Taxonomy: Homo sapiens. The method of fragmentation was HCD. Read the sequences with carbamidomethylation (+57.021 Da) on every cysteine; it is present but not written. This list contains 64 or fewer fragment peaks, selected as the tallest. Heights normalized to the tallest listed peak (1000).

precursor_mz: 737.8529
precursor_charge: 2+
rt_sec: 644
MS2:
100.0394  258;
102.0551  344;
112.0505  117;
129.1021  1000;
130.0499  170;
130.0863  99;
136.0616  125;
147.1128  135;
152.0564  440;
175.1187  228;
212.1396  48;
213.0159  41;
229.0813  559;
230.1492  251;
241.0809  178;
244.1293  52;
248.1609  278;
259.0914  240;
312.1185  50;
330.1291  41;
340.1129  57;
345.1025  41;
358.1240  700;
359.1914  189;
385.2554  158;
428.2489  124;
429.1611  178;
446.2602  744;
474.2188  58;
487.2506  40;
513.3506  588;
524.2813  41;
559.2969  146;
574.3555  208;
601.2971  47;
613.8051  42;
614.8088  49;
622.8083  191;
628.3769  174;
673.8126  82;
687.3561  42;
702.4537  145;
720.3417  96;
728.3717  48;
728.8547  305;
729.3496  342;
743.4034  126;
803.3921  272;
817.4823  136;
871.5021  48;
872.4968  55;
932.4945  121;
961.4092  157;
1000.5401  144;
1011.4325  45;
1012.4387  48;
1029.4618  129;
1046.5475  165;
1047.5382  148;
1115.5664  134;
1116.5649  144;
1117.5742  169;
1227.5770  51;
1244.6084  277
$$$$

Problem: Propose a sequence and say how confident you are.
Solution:
* [Acetyl]-GEEANDDKKPTTK 99%

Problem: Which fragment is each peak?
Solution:
100.0394 b1
102.0551 imm. E
129.1021 y1-18
130.0863 y1-17
147.1128 y1
229.0813 b2
230.1492 y2-18
241.0809 int. EE-18
244.1293 int. DK
248.1609 y2
259.0914 int. EE
330.1291 a3
340.1129 b3-18
345.1025 int. NDD
358.1240 b3
428.2489 y4-18
429.1611 b4
446.2602 y4
487.2506 int. DDKK
559.2969 y10^2+
574.3555 y5
614.8088 y11-18^2+
702.4537 y6
728.8547 precursor-18^2+
729.3496 precursor-17^2+
817.4823 y7
932.4945 y8
1011.4325 b9-18
1012.4387 b9-18 13C
1046.5475 y9
1117.5742 y10
Looks chimeric with: TKEDEKDDKPIR, charge 2, m/z 737.38; its peaks: y1 175.1187, b3 359.1914, y3 385.2554, b4 474.2188, y4 513.3506, y5 628.3769, y6 743.4034, y7 871.5021, b8 961.4092, y8 1000.5401, y9 1115.5664, y10 1244.6084